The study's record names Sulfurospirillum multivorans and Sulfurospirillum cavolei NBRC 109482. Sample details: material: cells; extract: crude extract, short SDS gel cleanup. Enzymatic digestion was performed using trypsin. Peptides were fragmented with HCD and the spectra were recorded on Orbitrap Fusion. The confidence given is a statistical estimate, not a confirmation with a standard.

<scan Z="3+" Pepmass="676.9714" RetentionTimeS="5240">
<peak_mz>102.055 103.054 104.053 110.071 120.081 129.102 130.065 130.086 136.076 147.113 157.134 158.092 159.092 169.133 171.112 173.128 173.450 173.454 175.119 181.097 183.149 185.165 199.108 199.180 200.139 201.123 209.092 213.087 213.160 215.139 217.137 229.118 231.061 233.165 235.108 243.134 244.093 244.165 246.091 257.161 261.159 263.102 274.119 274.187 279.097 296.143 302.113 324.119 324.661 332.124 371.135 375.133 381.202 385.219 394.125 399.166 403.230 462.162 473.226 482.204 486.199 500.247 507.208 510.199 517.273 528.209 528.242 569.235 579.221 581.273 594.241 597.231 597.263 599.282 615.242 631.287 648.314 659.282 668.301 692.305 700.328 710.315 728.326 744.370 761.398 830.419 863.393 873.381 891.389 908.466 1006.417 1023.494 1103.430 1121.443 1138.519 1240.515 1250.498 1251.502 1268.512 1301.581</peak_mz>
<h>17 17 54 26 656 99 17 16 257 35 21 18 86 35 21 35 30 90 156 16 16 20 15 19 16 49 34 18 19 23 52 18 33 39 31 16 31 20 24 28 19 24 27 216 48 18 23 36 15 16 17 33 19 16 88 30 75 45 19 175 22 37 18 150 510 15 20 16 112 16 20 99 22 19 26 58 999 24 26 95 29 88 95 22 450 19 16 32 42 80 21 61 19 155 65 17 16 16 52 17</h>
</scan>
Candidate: EPDWSLYDDFLMNEVR
Probability correct: 99%
Other contenders: none close
Modifications: none; Chemical formula: C91H129N21O30S; Error: -0.6 ppm; Source protein: Pyruvate-ferredoxin/flavodoxin oxidoreductase (por, A0AA86AQI5); Observed mass: 2027.892 Da; Order not fixed by the main ion series: E1-W4
Peak identities: 102.06 a1; 104.05 imm. M; 120.08 imm. F; 136.08 imm. Y; 158.09 y1-NH3; 159.09 imm. W; 173.13 internal SL-CO; 175.12 y1; 199.11 a2; 201.12 internal SL; 209.09 b2-H2O; 213.09 internal PD; 229.12 internal EV; 231.06 internal DD; 233.17 internal FL-CO; 235.11 internal DF-CO; 244.09 internal NE; 246.09 internal MN; 257.16 y2-NH3; 261.16 internal FL; 263.10 internal DF; 274.12 internal WS; 274.19 y2; 279.10 internal YD; 302.11 internal DW; 324.12 b3-H2O; 324.66 y5²⁺; 375.13 internal MNE; 381.20 y6²⁺; 385.22 y3-H2O; 394.13 internal YDD; 399.17 internal PDW; 403.23 y3; 486.20 internal PDWS; 500.25 y4-NH3; 507.21 internal LYDD; 510.20 b4-H2O; 517.27 y4; 528.21 b4; 597.23 b5-H2O; 599.28 internal PDWSL; 615.24 b5; 631.29 y5-NH3; 648.31 y5; 700.33 a6; 710.32 b6-H2O; 728.33 b6; 744.37 y6-NH3; 761.40 y6; 863.39 a7; 873.38 b7-H2O; 891.39 b7; 908.47 y7; 1006.42 b8; 1023.49 y8; 1103.43 b9-H2O; 1121.44 b9; 1138.52 y9; 1240.52 a10; 1250.50 b10-H2O; 1251.50 b10-H2O iso1; 1268.51 b10; 1301.58 y10